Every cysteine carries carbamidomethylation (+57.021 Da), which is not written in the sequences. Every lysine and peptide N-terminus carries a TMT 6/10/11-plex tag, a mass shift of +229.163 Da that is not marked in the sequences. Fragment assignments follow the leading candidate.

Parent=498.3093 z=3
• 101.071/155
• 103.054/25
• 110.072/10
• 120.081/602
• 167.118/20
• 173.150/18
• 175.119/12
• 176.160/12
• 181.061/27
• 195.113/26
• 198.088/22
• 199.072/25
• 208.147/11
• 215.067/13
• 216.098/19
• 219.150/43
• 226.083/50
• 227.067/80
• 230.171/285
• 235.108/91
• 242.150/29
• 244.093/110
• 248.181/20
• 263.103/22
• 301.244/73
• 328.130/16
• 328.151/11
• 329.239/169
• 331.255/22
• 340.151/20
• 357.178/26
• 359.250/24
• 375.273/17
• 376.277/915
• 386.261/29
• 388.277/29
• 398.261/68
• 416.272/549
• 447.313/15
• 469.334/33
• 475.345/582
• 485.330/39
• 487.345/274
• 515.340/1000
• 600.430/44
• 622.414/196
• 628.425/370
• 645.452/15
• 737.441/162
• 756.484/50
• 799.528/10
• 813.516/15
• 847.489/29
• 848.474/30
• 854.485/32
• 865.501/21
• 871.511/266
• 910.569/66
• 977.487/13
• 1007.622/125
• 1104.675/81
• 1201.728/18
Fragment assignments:
515.340 b3
376.277 y1
120.081 immonium F
475.345 y2
416.272 b2
628.425 b4
230.171 whole tag
487.345 a3
871.511 b6
622.414 y3
329.239 b1
737.441 y4
101.071 immonium Q
244.093 internal QD
235.108 internal DF-CO
301.244 a1
398.261 b2-H2O
756.484 b5
600.430 a4
854.485 b6-NH3
848.474 y5-NH3
847.489 y5-H2O
388.277 a2
242.150 internal IQ
357.178 internal IQD
359.250 y1-NH3
263.103 internal DF
865.501 y5
216.098 internal QD-CO
Likeliest peptide: VSVIQDFVK 99%
Calculated mass: 1491.9067 Da
Matched intensity: 87%
Source protein: CGG triplet repeat-binding protein 1 (CGGBP1, Q9UFW8)
Location: 101-109
Organism: Homo sapiens
Measured neutral mass: 1491.906 Da
Stretches of unproven order: none

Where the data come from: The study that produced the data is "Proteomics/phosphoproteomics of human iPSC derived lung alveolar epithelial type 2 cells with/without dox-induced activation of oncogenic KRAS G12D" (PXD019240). Taxon: Homo sapiens. Recorded for this sample: strain: iPSC line with NKX2-1 GFP and SFTPC tdTomato reporters; material: iPSC-derived alveolar epithelial type 2 cells; genotype: doxycycline-inducible KRAS G12D in AAVS1; extract: whole proteome; tmt mix: doxycycline vs vehicle. Proteolysis was carried out with trypsin. Spectra were acquired on Q Exactive HF-X. Fragment peaks have been charge-reduced to 1+ wherever their charge could be determined.